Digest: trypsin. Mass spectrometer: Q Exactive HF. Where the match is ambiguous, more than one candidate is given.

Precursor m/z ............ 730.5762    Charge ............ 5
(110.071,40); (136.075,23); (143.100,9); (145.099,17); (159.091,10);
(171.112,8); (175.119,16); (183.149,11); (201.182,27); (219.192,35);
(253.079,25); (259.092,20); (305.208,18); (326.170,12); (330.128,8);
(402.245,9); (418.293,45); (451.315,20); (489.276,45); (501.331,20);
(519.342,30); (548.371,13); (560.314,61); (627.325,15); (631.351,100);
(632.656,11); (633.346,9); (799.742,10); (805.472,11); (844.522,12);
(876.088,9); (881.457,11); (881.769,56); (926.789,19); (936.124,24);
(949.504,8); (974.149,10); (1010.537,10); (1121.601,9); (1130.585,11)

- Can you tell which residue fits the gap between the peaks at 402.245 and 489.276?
  The spacing comes out at 87.031. That corresponds to serine (S), residue mass 87.032.

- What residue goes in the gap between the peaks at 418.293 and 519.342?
  The gap amounts to 101.049; the matching residue is threonine (T) at residue mass 101.048.

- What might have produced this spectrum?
  (itraq8)-LTPLDFEK(itraq8)DDDTNFHMDYIVAASNLR
Confidence: 99%

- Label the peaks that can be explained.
  110.071,immonium H
136.075,immonium Y
171.112,internal VA
175.119,y1
326.170,internal PLD
402.245,y3
418.293,b1
489.276,y4
501.331,b2-H2O
519.342,b2
560.314,y5
631.351,y6
799.742,b15+++
881.769,b17+++
936.124,b18+++
949.504,b11++
1121.601,y10
1130.585,b14++

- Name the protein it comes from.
  E1 ubiquitin-activating enzyme (C7M84_022108, A0A423U7J2), residues 802 to 827.

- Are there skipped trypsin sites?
  The peptide has 1, after K8.

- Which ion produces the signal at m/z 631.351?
  The ion at m/z 631.351 is y6, corresponding to the last 6 residues (AASNLR), charge 1+.